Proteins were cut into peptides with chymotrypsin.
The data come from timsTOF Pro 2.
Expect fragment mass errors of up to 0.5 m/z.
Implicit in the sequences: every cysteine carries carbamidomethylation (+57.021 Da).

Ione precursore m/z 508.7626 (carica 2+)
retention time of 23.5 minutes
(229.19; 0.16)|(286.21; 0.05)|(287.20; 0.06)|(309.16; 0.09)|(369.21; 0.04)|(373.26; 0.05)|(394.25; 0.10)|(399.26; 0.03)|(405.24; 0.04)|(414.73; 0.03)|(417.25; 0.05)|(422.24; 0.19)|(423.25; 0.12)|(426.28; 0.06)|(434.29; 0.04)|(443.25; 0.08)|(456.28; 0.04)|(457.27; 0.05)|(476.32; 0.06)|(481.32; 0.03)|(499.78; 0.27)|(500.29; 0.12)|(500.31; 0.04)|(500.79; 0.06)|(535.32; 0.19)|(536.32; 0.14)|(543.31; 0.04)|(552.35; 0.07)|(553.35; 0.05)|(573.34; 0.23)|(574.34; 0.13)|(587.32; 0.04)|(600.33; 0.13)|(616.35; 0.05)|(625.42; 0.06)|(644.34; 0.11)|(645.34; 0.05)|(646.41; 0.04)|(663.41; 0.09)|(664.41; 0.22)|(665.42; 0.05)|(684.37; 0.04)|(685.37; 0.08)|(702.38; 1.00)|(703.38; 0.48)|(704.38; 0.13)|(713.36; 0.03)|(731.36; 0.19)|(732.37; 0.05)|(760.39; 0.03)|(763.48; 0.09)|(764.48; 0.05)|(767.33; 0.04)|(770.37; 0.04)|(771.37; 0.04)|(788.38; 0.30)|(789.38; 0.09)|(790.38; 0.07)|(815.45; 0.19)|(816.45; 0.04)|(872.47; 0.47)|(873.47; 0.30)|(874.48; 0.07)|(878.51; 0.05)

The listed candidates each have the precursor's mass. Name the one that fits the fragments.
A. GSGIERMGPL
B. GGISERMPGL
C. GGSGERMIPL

A
Counting the matched b and y ions gives 13 for A, 10 for B and 5 for C.

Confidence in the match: high
Marked peaks:
702.38 → y6
703.38 → y6 isotope
872.47 → y8
788.38 → b8
873.47 → y8 isotope
499.78 → precursor-18^2+
573.34 → y5
731.36 → b7
815.45 → y7
229.19 → y2
600.33 → b6
789.38 → b8 isotope
443.25 → b9^2+
685.37 → y6-17
426.28 → b5-18
732.37 → b7 isotope
417.25 → y4
286.21 → y3
816.45 → y7 isotope
684.37 → y6-18
771.37 → b8-17
770.37 → b8-18
713.36 → b7-18
760.39 → a8